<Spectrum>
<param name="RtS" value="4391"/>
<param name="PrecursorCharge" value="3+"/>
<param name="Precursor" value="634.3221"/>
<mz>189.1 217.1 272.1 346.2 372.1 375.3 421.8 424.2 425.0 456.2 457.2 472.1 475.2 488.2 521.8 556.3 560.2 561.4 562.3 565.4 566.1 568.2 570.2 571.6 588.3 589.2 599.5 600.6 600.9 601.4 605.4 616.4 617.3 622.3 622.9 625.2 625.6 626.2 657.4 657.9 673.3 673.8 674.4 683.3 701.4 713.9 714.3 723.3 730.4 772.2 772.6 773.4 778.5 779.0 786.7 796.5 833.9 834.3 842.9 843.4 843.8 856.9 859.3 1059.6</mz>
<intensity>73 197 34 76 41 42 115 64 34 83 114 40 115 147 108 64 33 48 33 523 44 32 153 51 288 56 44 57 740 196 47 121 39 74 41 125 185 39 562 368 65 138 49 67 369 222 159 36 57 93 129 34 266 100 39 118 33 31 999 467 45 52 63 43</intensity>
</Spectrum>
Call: SEEELLASEATERPLAR, probability 0.99
PTMs: none; Theoretical neutral mass: 1899.9538 Da; Error: -4.9 ppm; Matched intensity: 58%; Bonds covered: 10 of 16; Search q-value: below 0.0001; Observed mass: 1899.944 Da; Order not shown by the fragments: S1-E2, E9-A10, T11-R13, L15-R17
Annotated peaks:
456.2 y4
521.8 y9^2
565.4 y10^2
600.9 y11^2
657.4 y12^2
713.9 y13^2
778.5 y14^2
842.9 y15^2
217.1 b2
346.2 b3
475.2 b4
588.3 b5
701.4 b6
1059.6 b10
772.2 b14^2
570.2 b5-H2O
683.3 b6-H2O
189.1 a2
457.2 b4-H2O or y8^2
589.2 b5 iso1

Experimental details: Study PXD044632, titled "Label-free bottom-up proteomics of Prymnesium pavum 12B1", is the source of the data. The analysed material came from Prymnesium parvum. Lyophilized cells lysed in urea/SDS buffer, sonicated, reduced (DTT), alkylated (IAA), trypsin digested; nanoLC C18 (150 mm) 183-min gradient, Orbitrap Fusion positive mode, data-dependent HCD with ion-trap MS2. Experimental condition: strain: 12B1; material: lyophilized cell pellet; extract: tryptic peptides (urea/SDS lysate). Proteolysis was carried out with trypsin. The mass spectrometer used was Orbitrap Fusion, with CID as the fragmentation method. Fragment m/z values are accurate only to about 0.5.